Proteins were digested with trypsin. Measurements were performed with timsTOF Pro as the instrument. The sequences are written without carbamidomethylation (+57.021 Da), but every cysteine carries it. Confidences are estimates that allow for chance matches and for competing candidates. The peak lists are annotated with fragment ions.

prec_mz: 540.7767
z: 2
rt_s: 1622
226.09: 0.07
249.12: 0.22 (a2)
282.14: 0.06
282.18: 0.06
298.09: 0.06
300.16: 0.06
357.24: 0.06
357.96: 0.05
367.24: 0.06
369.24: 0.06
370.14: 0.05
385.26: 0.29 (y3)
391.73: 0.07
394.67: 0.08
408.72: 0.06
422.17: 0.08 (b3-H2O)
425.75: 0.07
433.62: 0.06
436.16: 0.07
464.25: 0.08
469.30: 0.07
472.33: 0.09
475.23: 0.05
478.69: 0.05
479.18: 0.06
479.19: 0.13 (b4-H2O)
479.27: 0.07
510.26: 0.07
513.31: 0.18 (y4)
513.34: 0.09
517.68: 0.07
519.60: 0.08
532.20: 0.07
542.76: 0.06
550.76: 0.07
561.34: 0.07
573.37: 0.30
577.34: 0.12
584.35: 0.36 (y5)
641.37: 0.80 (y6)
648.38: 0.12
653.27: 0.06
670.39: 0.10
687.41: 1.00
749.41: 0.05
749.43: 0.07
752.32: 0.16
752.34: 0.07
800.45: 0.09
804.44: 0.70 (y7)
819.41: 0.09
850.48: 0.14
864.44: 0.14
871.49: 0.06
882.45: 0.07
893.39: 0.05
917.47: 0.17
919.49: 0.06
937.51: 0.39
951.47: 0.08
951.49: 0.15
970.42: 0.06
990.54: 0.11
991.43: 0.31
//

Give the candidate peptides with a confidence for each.
EFYGAQPLR [99%]
Probable second peptide in the scan: AASYNTALLR, charge 2, m/z 540.30; its peaks: 472.33: y4 | 573.37: y5 | 687.41: y6 | 850.48: y7 | 937.51: y8